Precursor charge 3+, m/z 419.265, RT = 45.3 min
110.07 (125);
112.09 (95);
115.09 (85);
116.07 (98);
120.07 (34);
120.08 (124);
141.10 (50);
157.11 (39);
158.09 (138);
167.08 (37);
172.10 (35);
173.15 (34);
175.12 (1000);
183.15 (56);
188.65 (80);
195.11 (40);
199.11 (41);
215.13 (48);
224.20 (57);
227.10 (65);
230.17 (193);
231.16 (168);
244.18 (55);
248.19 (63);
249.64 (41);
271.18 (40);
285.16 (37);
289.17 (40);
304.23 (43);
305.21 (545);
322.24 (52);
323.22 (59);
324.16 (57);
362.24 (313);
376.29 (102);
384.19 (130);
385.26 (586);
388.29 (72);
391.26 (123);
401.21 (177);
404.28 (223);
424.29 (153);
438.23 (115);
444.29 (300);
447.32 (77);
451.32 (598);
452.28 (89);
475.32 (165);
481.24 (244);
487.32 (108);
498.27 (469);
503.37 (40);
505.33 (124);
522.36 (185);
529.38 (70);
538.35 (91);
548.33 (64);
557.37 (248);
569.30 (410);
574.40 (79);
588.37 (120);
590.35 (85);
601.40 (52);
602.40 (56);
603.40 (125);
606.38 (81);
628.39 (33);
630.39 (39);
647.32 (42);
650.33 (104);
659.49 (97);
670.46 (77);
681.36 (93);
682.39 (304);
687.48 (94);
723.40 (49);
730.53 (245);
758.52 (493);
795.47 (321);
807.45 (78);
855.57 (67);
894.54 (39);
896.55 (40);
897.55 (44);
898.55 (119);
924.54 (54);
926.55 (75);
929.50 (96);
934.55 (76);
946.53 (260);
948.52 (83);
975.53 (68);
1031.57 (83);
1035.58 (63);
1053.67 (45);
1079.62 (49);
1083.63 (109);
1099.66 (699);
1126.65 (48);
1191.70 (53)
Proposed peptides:
  [TMTpro]-RIIAPPER	almost certain
Modified residues: a TMTpro tag on the N-terminus
Theoretical neutral mass: 1254.7733 Da
Share of listed intensity explained: 40%
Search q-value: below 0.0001
Source protein: Capping protein inhibiting regulator of actin like (Cracdl, E9Q3M9)
Protein positions: 476-483
Species: Mus musculus
Order not shown by the fragments: P6-E7
What each peak is:
  112.09 imm(R-17)
  157.11 y(1)-18
  158.09 y(1)-17
  175.12 y(1)
  231.16 b(1)^2
  249.64 y(4)^2
  285.16 y(5)^2
  305.21 intact tag
  324.16 int(PPE)
  384.19 y(3)-17
  401.21 y(3)
  481.24 y(4)-17
  498.27 y(4)
  557.37 b(2)-17
  569.30 y(5)
  574.40 b(2)
  659.49 a(3)
  670.46 b(3)-17
  682.39 y(6)
  687.48 b(3)
  730.53 a(4)
  758.52 b(4)
  795.47 y(7)
  855.57 b(5)

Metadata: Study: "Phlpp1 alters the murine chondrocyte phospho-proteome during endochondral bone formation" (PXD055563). Species of origin: Mus musculus. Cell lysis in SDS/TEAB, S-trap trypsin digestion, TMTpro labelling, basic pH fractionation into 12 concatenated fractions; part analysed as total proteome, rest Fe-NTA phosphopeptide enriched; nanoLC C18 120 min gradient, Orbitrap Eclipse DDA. Experimental condition: material: chondrocytes; extract: total protein (unenriched); fraction: 05. The protein sample was treated with trypsin for digestion.